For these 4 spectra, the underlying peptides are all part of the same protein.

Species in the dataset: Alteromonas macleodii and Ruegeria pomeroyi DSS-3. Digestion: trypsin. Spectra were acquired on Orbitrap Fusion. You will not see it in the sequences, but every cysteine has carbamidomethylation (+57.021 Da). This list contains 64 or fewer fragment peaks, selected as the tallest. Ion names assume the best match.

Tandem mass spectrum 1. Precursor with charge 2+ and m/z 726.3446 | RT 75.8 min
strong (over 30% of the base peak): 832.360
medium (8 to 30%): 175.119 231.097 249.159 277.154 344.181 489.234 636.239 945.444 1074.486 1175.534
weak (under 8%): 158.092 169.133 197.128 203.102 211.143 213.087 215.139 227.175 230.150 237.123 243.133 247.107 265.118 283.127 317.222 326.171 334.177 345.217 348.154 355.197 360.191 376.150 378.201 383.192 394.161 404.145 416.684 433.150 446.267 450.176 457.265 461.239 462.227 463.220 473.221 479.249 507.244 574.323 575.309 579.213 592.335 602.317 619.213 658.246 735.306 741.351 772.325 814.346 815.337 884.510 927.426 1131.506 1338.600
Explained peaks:
158.09  y1-17
169.13  int(PV-28)
175.12  y1
197.13  int(PV)
203.10  int(TE-28)
211.14  int(LP)
213.09  int(TE-18)
215.14  int(EL-28)
231.10  int(TE)
237.12  int(YT-28)
243.13  int(EL)
247.11  int(YT-18)
249.16  a2
265.12  int(YT)
277.15  b2
326.17  int(TEL-18)
344.18  int(TEL)
360.19  b3-18
376.15  int(YTE-18)
378.20  b3
383.19  int(PVGE)
394.16  int(YTE)
416.68  y7^2
433.15  y3-17
450.18  y3
473.22  y8^2
479.25  a4
489.23  b4-18
507.24  b4
579.21  y4
602.32  b5-18
619.21  y5-17
636.24  y5
658.25  int(PVGECD)
735.31  y6
814.35  y7-18
815.34  y7-17
832.36  y7
927.43  y8-18
945.44  y8
1074.49  y9
1175.53  y10
1338.60  y11
Rank 1: LYTELPVGECDR
Reliability: 99%

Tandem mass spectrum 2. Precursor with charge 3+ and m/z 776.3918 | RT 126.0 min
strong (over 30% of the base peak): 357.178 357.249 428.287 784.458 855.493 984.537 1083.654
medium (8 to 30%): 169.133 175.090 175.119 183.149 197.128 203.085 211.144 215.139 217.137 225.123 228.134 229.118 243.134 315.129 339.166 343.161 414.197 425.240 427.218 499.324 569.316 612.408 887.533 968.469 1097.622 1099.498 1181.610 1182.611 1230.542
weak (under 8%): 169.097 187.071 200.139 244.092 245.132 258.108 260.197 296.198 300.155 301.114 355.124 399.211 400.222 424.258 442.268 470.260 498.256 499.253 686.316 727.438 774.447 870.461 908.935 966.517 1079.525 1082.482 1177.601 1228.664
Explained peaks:
200.14  a2
228.13  b2
244.09  int(DAG)
258.11  int(EAG)
260.20  y2
300.16  int(DLA)
301.11  int(NDA)
343.16  b3
357.25  y3
414.20  b4
427.22  int(PLTD)
428.29  y4
498.26  int(PLTDA)
499.32  y5
612.41  y6
727.44  y7
784.46  y8
855.49  y9
966.52  y10-18
968.47  b10
984.54  y10
1082.48  b11-17
1097.62  y11
1228.66  y12
1230.54  b12
Rank 1: LNDAPLTDAGMMIEAGDLAAPIK
Reliability: 99%
Another precursor seems to contribute: ELNIPVIALSQLSR/2 at m/z 776.96, with y1 175.12, b2 243.13, b3 357.18, b4 470.26, y7 774.45, y8 887.53, y10 1083.65

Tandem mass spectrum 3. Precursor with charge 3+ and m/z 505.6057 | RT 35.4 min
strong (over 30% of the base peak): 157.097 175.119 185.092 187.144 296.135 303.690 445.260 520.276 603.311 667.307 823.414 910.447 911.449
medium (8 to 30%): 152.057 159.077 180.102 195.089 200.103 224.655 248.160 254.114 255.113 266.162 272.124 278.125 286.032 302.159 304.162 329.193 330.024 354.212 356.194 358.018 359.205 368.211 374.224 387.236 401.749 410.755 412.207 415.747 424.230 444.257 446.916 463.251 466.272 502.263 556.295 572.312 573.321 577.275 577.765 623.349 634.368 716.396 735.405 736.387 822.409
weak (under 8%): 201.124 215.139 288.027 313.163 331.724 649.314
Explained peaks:
159.08  b2
248.16  y2
278.13  b3-18
296.14  b3
359.21  b7-18^2
368.21  b7^2
415.75  b8-18^2
424.23  b4
463.25  y5
502.26  y6-18
520.28  y6
572.31  int(PITLM[Oxidation])
603.31  y7-64
634.37  b6
667.31  y7
716.40  y8-64
Rank 1: TGHKPITLM[Oxidation]GGGTTK
Reliability: 99%

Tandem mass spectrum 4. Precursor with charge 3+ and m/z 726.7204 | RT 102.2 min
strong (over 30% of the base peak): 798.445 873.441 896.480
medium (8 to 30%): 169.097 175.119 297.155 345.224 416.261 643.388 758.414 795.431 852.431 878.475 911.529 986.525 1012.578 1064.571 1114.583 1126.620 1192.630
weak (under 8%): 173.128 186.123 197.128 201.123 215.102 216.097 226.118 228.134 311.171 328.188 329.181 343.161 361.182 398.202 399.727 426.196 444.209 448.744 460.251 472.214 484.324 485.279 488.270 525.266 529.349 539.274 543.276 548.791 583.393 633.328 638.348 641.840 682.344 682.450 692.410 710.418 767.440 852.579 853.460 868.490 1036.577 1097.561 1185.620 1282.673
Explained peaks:
169.10  int(PA)
175.12  y1
228.13  int(NI)
297.16  int(PAQ)
343.16  int(DNI)
345.22  y3
398.20  int(TPAQ)
416.26  y4
448.74  b8^2
472.21  b4
488.27  b9-18^2
525.27  int(PAQID)
529.35  y5
548.79  y10-18^2
633.33  y12-17^2
641.84  y12^2
643.39  y6
682.34  b6
758.41  y7
767.44  a7
795.43  b7
868.49  a8
873.44  y8
878.48  b8-18
896.48  b8
986.53  y9
1036.58  a10
1064.57  b10
1097.56  y10-17
1114.58  y10
1185.62  y11
1192.63  b11
1282.67  y12
Rank 1: ADERPLLTPAQIDDNIAGIR
Reliability: 99%

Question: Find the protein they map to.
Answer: Tyrosine--tRNA ligase (tyrS, Q5LQK5, Ruegeria pomeroyi).

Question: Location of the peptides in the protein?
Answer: TGHKPITLMGGGTTK (67-81), ADERPLLTPAQIDDNIAGIR (89-108), LYTELPVGECDR (277-288), LNDAPLTDAGMMIEAGDLAAPIK (379-401).

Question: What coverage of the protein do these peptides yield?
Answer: Coverage: 70 of 415 residues, 17%.